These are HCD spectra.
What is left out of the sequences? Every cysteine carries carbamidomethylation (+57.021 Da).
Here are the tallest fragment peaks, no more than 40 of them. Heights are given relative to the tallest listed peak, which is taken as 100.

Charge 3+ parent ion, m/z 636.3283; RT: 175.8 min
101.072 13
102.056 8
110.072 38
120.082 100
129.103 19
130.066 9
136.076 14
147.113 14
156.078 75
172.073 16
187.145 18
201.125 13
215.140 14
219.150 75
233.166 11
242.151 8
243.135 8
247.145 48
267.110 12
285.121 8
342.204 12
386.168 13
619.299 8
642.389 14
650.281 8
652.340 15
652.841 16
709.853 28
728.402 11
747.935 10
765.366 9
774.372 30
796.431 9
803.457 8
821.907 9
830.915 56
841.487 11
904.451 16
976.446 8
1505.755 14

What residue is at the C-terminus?
That is histidine (H).

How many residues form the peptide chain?
The peptide is 16 residues long.

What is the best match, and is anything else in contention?
#1 VFLEN(+0.98)VIRDAVTYTEH (firm)

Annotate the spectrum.
imm E = 102.056 | imm H = 110.072 | imm F = 120.082 | imm Y = 136.076 | y1+ = 156.078 | internal-VT = 201.125 | internal-LE-CO = 215.140 | a2+ = 219.150 | internal-LE = 243.135 | b2+ = 247.145 | y2-H2O+ = 267.110 | y2+ = 285.121 | y3+ = 386.168 | y5+ = 650.281 | y11++ = 652.340 | y11++ 13C = 652.841 | y12++ = 709.853 | y13-H2O++ = 765.366 | y13++ = 774.372 | y14-H2O++ = 821.907 | y14++ = 830.915 | y15++ = 904.451

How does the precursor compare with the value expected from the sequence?
From the calculated m/z, 636.3230, an error of +8.3 ppm follows.

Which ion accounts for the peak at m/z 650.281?
m/z 650.281 corresponds to y5+, i.e. the last 5 residues (TYTEH), charge 1+.

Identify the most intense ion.
Peak m/z 120.082 -> imm F: the immonium ion of phenylalanine.